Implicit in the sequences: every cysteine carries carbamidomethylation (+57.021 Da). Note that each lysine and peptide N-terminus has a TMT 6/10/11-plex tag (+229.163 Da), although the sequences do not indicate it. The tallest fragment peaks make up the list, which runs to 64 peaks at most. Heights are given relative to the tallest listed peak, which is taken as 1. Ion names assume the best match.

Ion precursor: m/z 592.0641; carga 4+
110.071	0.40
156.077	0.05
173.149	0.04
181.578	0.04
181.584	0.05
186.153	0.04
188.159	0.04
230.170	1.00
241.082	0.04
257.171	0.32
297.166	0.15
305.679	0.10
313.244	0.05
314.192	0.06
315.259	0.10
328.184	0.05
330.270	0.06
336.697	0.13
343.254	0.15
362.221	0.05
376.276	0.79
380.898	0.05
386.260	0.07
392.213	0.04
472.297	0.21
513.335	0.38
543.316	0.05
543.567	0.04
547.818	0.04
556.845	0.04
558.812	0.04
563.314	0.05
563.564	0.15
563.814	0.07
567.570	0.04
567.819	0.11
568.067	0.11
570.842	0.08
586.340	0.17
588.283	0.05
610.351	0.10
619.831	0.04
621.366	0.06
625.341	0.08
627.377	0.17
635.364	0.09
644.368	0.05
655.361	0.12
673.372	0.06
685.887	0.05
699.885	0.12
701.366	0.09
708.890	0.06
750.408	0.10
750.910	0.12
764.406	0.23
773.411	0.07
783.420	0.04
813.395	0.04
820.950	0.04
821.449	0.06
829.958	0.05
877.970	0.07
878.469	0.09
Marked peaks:
110.071  imm(H)
230.170  cleaved tag
257.171  y2++
305.679  y3-NH3++
314.192  y3++
315.259  a1+
343.254  b1+
362.221  y4-NH3++
376.276  y1+
472.297  b2+
513.335  y2+
567.570  precursor-H3PO4++++
570.842  b6-H3PO4++
586.340  b3+
610.351  y3-NH3+
619.831  b6++
627.377  y3+
635.364  b7-H3PO4++
655.361  b4-H3PO4+
699.885  b8-H3PO4++
764.406  b9-H3PO4++
783.420  b5-H3PO4+
813.395  b9++
820.950  b10-H3PO4++
821.449  b10-H3PO4++ M+1
877.970  b11-H3PO4++
878.469  b11-H3PO4++ M+1
Assignment: IENS[+79.9663]QKEEELNHK
Certainty: confident, 99%
Matched intensity: 68%; Stretches of unproven order: S4-K6

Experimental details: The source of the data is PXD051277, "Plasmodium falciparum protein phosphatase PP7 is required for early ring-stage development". The sample under study is from Plasmodium falciparum 3D7. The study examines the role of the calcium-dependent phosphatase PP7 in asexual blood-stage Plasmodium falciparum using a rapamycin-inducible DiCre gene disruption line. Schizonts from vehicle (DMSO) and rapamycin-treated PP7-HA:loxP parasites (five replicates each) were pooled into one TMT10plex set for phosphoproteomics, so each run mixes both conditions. The proteins underwent trypsin digestion. Precursors were fragmented using HCD; instrument: Orbitrap Eclipse.